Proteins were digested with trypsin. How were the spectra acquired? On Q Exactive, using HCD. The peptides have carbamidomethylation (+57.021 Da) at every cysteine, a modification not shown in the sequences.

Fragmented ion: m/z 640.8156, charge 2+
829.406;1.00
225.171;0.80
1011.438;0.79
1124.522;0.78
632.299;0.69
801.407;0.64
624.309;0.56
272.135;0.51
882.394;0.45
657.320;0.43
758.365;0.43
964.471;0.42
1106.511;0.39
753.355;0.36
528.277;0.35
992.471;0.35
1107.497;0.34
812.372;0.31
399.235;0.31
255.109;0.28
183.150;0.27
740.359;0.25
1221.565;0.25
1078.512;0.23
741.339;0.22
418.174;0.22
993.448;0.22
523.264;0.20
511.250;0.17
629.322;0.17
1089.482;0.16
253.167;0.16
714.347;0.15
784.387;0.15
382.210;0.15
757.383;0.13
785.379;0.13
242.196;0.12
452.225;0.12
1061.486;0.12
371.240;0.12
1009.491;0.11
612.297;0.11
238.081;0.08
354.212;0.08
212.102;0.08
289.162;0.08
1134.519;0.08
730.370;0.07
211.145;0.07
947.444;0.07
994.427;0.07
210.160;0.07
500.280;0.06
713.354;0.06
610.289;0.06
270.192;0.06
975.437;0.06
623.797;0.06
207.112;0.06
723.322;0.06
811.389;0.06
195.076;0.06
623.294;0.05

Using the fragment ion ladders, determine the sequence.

Given a precursor m/z of 640.8156 and a charge of 2+, the neutral mass equals 1279.617 Da.

Stepping through the y ions from the C-terminus, beginning from water plus a proton (19.018):
y2 289.162: +270.144 = maybe N + R; order not shown
y3 452.225: +163.063 = Y
y4 523.264: +71.039 = A
y5 624.309: +101.045 = T
y6 753.355: +129.046 = E
y7 882.394: +129.039 = E
y8 1011.438: +129.044 = E
y9 1124.522: +113.084 = L/I
Beyond the last y ion, up to the whole peptide (MH+): 156.10 = R

Series: b; read from: N-terminus; start: a proton (1.007):
b2 270.192: +269.185 = maybe L/I + R; order not shown
b3 399.235: +129.043 = E
b4 528.277: +129.042 = E
b5 657.320: +129.043 = E
b6 758.365: +101.045 = T
b7 829.406: +71.041 = A
b8 992.471: +163.065 = Y
b9 1106.511: +114.040 = N
MH+ - H2O - last b ion: 156.10 = R

Peptide: RIEEETAYNR | calculated mass: 1279.616 Da. These steps cannot tell L from I.

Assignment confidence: very high, 99%
Explained peaks: 829.406 [b7] | 1011.438 [y8] | 1124.522 [y9] | 632.299 [parent-NH3++] | 801.407 [a7] | 624.309 [y5] | 272.135 [y2-NH3] | 882.394 [y7] | 657.320 [b5] | 758.365 [b6] | 964.471 [a8] | 1106.511 [b9] | 753.355 [y6] | 528.277 [b4] | 992.471 [b8] | 1107.497 [y9-NH3] | 812.372 [b7-NH3] | 399.235 [b3] | 740.359 [b6-H2O] | 1078.512 [a9] | 741.339 [b6-NH3] | 523.264 [y4] | 511.250 [b4-NH3] | 629.322 [a5] | 1089.482 [b9-NH3] | 253.167 [b2-NH3] | 382.210 [b3-NH3] | 242.196 [a2] | 452.225 [y3] | 371.240 [a3] | 289.162 [y2] | 730.370 [a6] | 500.280 [a4] | 270.192 [b2] | 975.437 [b8-NH3] | 811.389 [b7-H2O]